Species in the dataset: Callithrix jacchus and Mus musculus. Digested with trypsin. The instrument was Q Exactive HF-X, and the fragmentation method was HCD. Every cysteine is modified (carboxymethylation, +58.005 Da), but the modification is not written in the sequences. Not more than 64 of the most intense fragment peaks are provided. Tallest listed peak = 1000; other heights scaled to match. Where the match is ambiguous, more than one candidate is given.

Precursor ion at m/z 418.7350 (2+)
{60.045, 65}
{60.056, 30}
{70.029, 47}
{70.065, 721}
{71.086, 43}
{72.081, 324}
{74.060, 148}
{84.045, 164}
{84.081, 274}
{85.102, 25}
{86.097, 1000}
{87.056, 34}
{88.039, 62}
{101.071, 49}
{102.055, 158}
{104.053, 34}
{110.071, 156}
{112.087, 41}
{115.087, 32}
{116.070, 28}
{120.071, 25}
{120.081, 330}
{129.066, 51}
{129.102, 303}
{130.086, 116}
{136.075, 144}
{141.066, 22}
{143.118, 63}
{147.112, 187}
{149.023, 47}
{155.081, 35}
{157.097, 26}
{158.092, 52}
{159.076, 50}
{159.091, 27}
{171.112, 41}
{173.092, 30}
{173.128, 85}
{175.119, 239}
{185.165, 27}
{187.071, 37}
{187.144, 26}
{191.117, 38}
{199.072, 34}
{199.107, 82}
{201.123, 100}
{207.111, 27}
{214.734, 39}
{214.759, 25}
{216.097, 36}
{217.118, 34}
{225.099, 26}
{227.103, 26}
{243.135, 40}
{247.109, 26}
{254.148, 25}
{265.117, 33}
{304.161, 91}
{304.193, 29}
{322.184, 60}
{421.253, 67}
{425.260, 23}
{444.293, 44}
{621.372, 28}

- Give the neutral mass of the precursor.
  Subtract 1.00728 from the m/z and multiply the result by 2: 835.455 Da.

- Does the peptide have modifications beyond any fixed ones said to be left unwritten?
  No, there is none to report.

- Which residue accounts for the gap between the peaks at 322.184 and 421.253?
  The residue matching the gap of 99.069 is valine (V), residue mass 99.068.

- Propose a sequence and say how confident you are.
  * TNSLVFR [0.85]

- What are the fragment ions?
  175.119 -> y1, 322.184 -> y2, 421.253 -> y3, 621.372 -> y5, 216.097 -> b2, 158.092 -> y1-NH3, 199.072 -> b2-NH3, 74.060 -> a1, 60.045 -> imm. S, 72.081 -> imm. V, 86.097 -> imm. L/I, 87.056 -> imm. N, 112.087 -> imm. R-NH3, 120.081 -> imm. F

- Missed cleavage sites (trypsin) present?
  Zero.